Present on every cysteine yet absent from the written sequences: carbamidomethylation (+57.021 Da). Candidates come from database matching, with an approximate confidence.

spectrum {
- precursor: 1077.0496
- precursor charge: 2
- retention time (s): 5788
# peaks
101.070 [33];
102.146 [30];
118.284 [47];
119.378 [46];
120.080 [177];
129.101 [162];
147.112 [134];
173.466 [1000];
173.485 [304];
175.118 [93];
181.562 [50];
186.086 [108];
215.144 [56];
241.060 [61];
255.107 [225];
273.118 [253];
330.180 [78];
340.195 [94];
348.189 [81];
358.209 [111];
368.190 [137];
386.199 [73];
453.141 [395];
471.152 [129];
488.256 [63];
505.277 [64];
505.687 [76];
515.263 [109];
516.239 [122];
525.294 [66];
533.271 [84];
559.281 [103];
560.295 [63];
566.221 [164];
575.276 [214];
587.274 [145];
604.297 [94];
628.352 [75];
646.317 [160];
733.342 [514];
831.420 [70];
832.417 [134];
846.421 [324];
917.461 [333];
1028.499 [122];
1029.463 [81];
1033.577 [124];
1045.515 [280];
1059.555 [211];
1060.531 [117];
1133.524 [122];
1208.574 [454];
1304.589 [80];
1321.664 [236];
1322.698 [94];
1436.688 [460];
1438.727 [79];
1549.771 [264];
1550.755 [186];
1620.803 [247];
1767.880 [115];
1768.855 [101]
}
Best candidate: ANSLFALDLYQALSANNAEK [confident, 99%]
Mods: none
Theoretical neutral mass: 2152.0800 Da
Mass error: +2.1 ppm
Intensity explained: 57%
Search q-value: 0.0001
Protein match: Leukocyte elastase inhibitor (ROHU_020621, A0A498NBE7)
Position in protein: 7-26
Observed mass: 2152.085 Da
Stretches of unproven order: A1-N2, N16-E19
Annotated peaks: 147.11 [y1], 575.28 [y5], 646.32 [y6], 733.34 [y7], 846.42 [y8], 917.46 [y9], 1045.52 [y10], 1208.57 [y11], 1321.66 [y12], 1436.69 [y13], 1549.77 [y14], 1620.80 [y15], 1767.88 [y16], 186.09 [b2], 273.12 [b3], 386.20 [b4], 533.27 [b5], 604.30 [b6], 832.42 [b8], 129.10 [y1-H2O], 1028.50 [y10-NH3], 255.11 [b3-H2O], 368.19 [b4-H2O], 515.26 [b5-H2O], 516.24 [b5-NH3], 587.27 [b6-NH3], 330.18 [internal SLF-H2O], 348.19 [internal SLF], 101.07 [imm. Q], 120.08 [imm. F]

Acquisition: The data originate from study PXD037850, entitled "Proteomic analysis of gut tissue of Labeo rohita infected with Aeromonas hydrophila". Material from Labeo rohita was analysed. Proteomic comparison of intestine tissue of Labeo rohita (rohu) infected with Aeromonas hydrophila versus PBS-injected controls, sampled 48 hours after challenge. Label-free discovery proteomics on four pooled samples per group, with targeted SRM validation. Sample conditions: material: intestine tissue; treatment: vehicle (PBS injection); time: 48 hours post infection. Proteolytic enzyme: trypsin. Fragmentation by HCD; spectra measured on Orbitrap Fusion.